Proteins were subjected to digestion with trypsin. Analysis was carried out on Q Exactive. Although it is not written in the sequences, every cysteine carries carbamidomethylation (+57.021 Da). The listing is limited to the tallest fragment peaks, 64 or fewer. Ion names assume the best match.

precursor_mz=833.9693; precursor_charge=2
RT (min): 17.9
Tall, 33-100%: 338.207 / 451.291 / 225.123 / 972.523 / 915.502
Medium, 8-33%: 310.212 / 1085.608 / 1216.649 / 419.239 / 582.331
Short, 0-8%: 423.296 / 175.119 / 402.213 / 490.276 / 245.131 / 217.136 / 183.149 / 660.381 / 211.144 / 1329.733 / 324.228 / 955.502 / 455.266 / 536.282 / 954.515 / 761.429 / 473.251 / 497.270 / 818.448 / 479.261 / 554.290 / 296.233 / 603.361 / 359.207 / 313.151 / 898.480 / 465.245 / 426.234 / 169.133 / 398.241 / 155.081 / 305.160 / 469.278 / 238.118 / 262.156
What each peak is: 338.207 [b3], 451.291 [b4], 225.123 [b2], 972.523 [y10], 915.502 [y9], 310.212 [a3], 1085.608 [y11], 1216.649 [y12], 419.239 [y3], 582.331 [b5], 423.296 [a4], 175.119 [y1], 402.213 [y3-NH3], 490.276 [y4], 245.131 [internal IM], 217.136 [internal IM-CO], 183.149 [internal PI-CO], 660.381 [y6], 211.144 [internal PI], 1329.733 [y13], 324.228 [internal PII], 955.502 [y10-NH3], 455.266 [internal PIIM], 954.515 [y10-H2O], 761.429 [y7], 473.251 [y4-NH3], 497.270 [internal PGTGLA], 818.448 [y8], 603.361 [y5], 313.151 [internal GPGT], 898.480 [y9-NH3], 426.234 [internal PGTGL], 155.081 [internal GP], 305.160 [y2-NH3]
Proposed peptides:
* [Formyl]-VPIIMIGPGTGLAPFR, very likely
Calculated monoisotopic mass: 1665.9276 Da
Mass error: -2.2 ppm
Matched intensity: 97%
Cleavages seen: 13 of 15
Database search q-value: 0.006
Neutral mass: 1665.924 Da